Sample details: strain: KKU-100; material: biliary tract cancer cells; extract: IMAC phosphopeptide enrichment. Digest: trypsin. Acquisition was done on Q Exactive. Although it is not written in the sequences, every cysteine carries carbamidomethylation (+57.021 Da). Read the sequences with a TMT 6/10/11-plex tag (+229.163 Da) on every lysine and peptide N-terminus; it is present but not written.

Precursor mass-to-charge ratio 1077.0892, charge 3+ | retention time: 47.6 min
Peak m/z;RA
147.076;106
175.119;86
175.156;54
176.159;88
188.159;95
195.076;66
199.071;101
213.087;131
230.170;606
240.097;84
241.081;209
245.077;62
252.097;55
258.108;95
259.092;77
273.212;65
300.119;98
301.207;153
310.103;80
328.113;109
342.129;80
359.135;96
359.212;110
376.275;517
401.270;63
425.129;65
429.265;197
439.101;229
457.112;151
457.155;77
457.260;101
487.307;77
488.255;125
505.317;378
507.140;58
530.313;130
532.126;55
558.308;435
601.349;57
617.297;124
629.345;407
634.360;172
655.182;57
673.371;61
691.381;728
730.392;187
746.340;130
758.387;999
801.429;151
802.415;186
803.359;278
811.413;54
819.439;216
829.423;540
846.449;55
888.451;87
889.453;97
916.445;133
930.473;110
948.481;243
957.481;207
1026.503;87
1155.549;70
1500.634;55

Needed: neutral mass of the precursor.
Applying (m/z − 1.00728) × 3 yields 3228.246 Da.

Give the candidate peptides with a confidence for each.
AQEAEAQS[+79.9663]EDDDEDT[+79.9663]EEEQGEEK
Probability: 99%

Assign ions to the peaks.
230.17: cleaved tag | 240.10: internal QE-H2O | 241.08: internal EE-H2O | 245.08: internal ED | 258.11: internal QE | 259.09: internal EE | 273.21: a1 | 301.21: b1 | 376.28: y1 | 401.27: a2 | 429.27: b2 | 487.31: y2-H2O | 505.32: y2 | 530.31: a3 | 558.31: b3 | 601.35: a4 | 629.35: b4 | 634.36: y3 | 673.37: y4-H2O | 691.38: y4 | 730.39: a5 | 758.39: b5 | 801.43: y5-H2O | 802.42: y5-NH3 | 811.41: b6-H2O | 819.44: y5 | 829.42: b6 | 930.47: y6-H2O | 948.48: y6 | 957.48: b7 | 1026.50: b8-H3PO4 | 1155.55: b9-H3PO4 | 1500.63: b12-H3PO4